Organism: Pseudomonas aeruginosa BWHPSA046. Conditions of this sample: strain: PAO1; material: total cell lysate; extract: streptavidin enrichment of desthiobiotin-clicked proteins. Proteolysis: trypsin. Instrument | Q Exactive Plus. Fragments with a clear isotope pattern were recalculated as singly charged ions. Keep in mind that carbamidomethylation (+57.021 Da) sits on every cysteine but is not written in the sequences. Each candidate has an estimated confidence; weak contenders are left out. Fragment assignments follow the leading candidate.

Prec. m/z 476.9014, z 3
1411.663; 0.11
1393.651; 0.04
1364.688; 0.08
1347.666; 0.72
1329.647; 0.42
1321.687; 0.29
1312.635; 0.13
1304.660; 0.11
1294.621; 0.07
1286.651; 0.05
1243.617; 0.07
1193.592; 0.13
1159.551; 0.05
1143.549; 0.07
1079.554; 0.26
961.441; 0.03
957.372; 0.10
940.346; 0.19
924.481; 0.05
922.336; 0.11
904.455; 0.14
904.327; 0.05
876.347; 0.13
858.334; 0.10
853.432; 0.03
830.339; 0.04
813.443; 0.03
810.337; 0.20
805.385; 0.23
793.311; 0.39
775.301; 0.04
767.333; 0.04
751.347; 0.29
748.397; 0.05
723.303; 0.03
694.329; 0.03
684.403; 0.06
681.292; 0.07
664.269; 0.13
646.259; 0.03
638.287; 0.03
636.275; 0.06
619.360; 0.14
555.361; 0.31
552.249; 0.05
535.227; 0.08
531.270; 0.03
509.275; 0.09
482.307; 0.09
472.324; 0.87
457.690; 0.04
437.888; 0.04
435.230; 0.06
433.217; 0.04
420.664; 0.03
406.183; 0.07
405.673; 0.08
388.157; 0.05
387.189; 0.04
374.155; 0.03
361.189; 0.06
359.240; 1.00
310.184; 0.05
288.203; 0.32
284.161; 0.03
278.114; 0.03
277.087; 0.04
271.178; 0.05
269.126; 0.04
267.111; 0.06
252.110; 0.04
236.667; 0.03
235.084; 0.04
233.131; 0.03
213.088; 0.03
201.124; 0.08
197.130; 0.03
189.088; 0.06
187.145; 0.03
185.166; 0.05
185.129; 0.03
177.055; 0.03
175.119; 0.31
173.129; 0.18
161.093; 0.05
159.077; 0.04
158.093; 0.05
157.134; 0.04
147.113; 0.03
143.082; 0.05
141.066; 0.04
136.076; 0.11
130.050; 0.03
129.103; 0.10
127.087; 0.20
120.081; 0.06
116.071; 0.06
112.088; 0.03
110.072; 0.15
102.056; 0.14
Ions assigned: {"Imm-E": 102.056, "Imm-H": 110.072, "Imm-R-NH3": 112.088, "y1-NH3": 158.093, "y1": 175.119, "y4++": 236.667, "b2-NH3": 269.126, "y2-NH3": 271.178, "y2": 288.203, "y5++": 310.184, "y3": 359.240, "b6++": 405.673, "b3-NH3": 406.183, "y4": 472.324, "b4-NH3": 535.227, "b4": 552.249, "y5-CH4SO": 555.361, "y5": 619.360, "b5-NH3": 664.269, "b5": 681.292, "y6-CH4SO": 684.403, "y6": 748.397, "b6-NH3": 793.311, "b6": 810.337, "y7-CH4SO": 813.443, "b7-NH3": 940.346, "b7": 957.372, "y9-CH4SO": 1079.554, "y9": 1143.549, "y10-CH4SO": 1193.592}
Matches:
1) K(carb)NHEEEM(ox)LALR | probable
2) (carb)-KNHEEEM(ox)LALR | outside chance
Modifications: carbamylation on K1 and oxidation on M7 | Elemental formula: C58H97N19O21S | From protein: Keratin, type I cytoskeletal 16 (KRT16, P08779) | Protein positions: 253-263